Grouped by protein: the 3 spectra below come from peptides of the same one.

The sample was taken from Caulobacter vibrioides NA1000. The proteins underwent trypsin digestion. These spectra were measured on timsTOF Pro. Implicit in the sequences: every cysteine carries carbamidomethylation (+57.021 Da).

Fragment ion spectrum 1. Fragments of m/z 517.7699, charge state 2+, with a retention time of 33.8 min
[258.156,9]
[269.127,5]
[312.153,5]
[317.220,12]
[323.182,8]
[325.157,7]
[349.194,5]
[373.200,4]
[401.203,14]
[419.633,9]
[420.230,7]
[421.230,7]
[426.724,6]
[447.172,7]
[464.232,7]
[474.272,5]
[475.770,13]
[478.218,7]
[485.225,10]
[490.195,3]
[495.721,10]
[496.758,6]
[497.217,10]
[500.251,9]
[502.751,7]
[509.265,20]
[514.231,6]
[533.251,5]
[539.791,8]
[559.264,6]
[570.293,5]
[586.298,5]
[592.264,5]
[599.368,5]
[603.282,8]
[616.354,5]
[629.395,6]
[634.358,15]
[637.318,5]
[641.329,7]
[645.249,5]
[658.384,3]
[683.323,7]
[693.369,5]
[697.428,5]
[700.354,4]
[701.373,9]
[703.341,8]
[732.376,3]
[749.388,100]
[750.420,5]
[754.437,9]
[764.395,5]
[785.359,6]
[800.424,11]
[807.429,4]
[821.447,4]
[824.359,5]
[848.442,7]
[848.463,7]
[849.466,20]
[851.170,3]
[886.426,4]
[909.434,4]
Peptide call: WVDTLAMAK
Confidence: 0.99
Matched peaks:
y3+ +MAK: 349.194
y4+ +A: 420.230
y6+ +TL: 634.358
y7+ +D: 749.388
y8+ +V: 848.463
y6-H2O+: 616.354
y7-NH3+: 732.376
a2+: 258.156
precursor-NH3++: 509.265
DTLA internal: 401.203

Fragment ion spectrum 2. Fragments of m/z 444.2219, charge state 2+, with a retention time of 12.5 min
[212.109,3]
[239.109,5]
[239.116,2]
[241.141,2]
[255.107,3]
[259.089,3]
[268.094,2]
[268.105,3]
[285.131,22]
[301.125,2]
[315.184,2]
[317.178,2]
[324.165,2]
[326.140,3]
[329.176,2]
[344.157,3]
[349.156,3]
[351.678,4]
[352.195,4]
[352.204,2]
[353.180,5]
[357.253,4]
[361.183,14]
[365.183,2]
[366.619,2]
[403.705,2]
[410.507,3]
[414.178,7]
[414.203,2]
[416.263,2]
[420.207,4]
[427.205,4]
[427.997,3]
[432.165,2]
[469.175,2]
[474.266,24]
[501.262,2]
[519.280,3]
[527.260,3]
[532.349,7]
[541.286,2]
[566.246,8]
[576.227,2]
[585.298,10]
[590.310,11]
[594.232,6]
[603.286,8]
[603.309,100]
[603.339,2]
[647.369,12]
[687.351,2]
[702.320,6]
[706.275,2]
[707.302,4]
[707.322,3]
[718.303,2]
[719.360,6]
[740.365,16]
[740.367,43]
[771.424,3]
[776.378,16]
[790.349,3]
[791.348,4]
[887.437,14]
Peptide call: FHEIADR
Confidence: 0.98
Matched peaks:
y3+ +ADR: 361.183
y4+ +I: 474.266
y5+ +E: 603.309
y6+ +H: 740.367
b2+ +FH: 285.131
b3+ +E: 414.178
b4+ +I: 527.260
y3-NH3+: 344.157
y5-H2O+: 585.298
precursor+: 887.437

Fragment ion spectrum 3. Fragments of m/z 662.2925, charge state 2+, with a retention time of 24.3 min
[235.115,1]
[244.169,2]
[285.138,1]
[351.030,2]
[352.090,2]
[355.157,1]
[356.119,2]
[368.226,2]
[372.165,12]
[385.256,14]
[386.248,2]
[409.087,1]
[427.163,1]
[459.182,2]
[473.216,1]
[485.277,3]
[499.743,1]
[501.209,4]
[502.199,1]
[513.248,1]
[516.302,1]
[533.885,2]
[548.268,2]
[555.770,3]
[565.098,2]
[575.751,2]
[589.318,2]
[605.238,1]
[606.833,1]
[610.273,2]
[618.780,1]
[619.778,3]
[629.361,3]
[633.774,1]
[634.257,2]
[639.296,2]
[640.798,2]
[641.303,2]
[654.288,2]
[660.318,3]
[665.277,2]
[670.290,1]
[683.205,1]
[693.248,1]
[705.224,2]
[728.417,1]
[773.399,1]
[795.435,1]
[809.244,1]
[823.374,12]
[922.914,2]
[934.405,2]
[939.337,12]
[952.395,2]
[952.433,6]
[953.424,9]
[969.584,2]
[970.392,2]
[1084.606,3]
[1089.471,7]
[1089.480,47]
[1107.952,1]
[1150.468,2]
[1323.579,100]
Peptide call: SFHEYCDPLR
Confidence: 0.99
Matched peaks:
y3+ +PLR: 385.256
y5+ +CD: 660.318
y6+ +Y: 823.374
y7+ +E: 952.433
y8+ +H: 1089.480
y9++ +F: 618.780
b3+ +SFH: 372.165
b4+ +E: 501.209
b7+ +YCD: 939.337
y3-NH3+: 368.226
y7-H2O+: 934.405
y9-NH3++: 610.273
a4+: 473.216
precursor+: 1323.579

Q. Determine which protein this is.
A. DNA polymerase III subunit epsilon (dnaQ, A0A0H3C3K6).

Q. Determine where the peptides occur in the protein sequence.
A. SFHEYCDPLR (39-48), FHEIADR (71-77), WVDTLAMAK (116-124).

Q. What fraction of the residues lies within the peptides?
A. Together they cover 26 out of 237 residues (11%).